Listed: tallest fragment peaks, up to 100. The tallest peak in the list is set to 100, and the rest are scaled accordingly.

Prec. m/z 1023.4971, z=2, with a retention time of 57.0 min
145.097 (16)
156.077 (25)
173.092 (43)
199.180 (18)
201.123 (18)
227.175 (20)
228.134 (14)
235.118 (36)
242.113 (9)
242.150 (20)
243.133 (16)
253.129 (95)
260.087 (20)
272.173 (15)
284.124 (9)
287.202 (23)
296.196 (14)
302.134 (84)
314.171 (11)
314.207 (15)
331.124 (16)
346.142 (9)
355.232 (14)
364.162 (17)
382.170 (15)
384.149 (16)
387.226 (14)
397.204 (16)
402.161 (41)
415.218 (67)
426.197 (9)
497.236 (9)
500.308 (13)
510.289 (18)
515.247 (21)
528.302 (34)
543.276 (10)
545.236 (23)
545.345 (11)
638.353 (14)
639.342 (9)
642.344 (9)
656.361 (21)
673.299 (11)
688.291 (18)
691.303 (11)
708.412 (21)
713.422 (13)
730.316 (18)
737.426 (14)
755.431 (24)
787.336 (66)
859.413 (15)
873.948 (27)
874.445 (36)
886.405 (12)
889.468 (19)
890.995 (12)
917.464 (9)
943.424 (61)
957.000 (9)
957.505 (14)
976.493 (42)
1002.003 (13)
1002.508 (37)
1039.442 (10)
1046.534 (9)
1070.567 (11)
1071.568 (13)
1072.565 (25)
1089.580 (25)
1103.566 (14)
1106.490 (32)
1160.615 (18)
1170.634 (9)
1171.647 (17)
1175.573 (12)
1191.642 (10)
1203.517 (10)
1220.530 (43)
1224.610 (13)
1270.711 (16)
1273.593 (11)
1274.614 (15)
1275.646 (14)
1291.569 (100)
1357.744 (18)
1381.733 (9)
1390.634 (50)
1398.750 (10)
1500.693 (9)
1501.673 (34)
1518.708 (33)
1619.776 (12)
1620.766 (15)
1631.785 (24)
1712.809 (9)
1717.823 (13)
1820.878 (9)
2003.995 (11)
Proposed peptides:
1) TAELLQVANYGVGGQYEPH, 99%
Formula: C91H136N24O30 | Theoretical neutral mass: 2044.9854 Da | Share of listed intensity explained: 58% | Protein: Prolyl 4-hydroxylase subunit alpha-2 (P4HA2, O15460) | Protein's organism: Homo sapiens | Measured neutral mass: 2044.980 Da
Marked peaks: [(156.077, "y1"), (253.129, "y2"), (382.170, "y3"), (545.236, "y4"), (673.299, "y5"), (730.316, "y6"), (787.336, "y7"), (886.405, "y8"), (943.424, "y9"), (1106.490, "y10"), (1220.530, "y11"), (1291.569, "y12"), (1390.634, "y13"), (1518.708, "y14"), (1631.785, "y15"), (173.092, "b2"), (302.134, "b3"), (415.218, "b4"), (528.302, "b5"), (656.361, "b6"), (755.431, "b7"), (1103.566, "b10"), (235.118, "y2-H2O"), (364.162, "y3-H2O"), (1203.517, "y11-NH3"), (1500.693, "y14-H2O"), (1501.673, "y14-NH3"), (284.124, "b3-H2O"), (397.204, "b4-H2O"), (510.289, "b5-H2O"), (638.353, "b6-H2O"), (737.426, "b7-H2O"), (145.097, "a2"), (387.226, "a4"), (500.308, "a5"), (199.180, "int(LL-CO)"), (227.175, "int(LL)"), (228.134, "int(QV)"), (242.150, "int(LQ)"), (243.133, "int(EL)"), (314.171, "int(AEL)"), (355.232, "int(LLQ)")]

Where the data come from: The sample under study is from Homo sapiens. Conditions of this sample: strain: HCA2-hTert; material: primary fibroblasts; genotype: ATG5 knockout; treatment: heavy SILAC labeling (13C6 Arg, 13C6 Lys); time: 4 days of labeling; medium: SILAC MEM with 15% dialyzed FBS; setting: confluent quiescent culture; fraction: 4. Fragmentation technique: HCD.